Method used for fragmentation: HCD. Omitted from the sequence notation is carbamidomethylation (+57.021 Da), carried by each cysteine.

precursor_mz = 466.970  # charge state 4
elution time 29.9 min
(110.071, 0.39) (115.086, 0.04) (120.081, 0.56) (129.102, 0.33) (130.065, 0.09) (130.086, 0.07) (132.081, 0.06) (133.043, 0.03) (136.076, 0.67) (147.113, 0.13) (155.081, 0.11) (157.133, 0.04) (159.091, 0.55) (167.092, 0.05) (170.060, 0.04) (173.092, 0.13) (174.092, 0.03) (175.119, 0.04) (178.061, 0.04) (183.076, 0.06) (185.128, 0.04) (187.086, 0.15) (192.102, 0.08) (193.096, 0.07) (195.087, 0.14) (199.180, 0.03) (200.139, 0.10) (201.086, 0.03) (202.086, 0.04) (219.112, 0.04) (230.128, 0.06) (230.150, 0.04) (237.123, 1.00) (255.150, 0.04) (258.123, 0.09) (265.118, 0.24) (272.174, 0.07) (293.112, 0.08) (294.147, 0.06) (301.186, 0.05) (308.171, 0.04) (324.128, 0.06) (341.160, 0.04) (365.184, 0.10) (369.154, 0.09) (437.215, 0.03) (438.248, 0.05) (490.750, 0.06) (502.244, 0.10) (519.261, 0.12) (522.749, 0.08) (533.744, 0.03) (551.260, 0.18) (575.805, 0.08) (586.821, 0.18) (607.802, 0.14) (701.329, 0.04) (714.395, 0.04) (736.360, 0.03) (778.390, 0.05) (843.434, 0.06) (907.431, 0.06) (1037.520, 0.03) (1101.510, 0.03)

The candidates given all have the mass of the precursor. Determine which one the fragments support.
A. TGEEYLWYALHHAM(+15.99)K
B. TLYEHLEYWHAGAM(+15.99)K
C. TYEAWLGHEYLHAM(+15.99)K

The answer is C. Ion matches (b and y): 4 for A, 3 for B and 13 for C.

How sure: high, 90%
Assignments: 237.123 is a2, 136.076 is immonium Y, 159.091 is immonium W, 110.071 is immonium H, 129.102 is y1-H2O, 265.118 is b2, 551.260 is y9^2+, 607.802 is y10^2+, 195.087 is GH internal, 173.092 is EA-CO internal, 147.113 is y1, 519.261 is y9-CH4SO^2+, 502.244 is y4, 365.184 is y3, 258.123 is AW internal, 575.805 is y10-CH4SO^2+, 522.749 is y8^2+, 293.112 is YE internal, 130.086 is y1-NH3, 490.750 is y8-CH4SO^2+, 183.076 is EA-H2O internal, 843.434 is y7-CH4SO, 294.147 is y2, 230.128 is AW-CO internal, 324.128 is GHE internal, 907.431 is y7, 167.092 is GH-CO internal, 438.248 is y4-CH4SO, 301.186 is y3-CH4SO, 778.390 is y6, 230.150 is y2-CH4SO, 308.171 is y5^2+, 714.395 is y6-CH4SO, 736.360 is y12^2+, 1101.510 is y9, 201.086 is EA internal, 437.215 is LGHE internal, 1037.520 is y9-CH4SO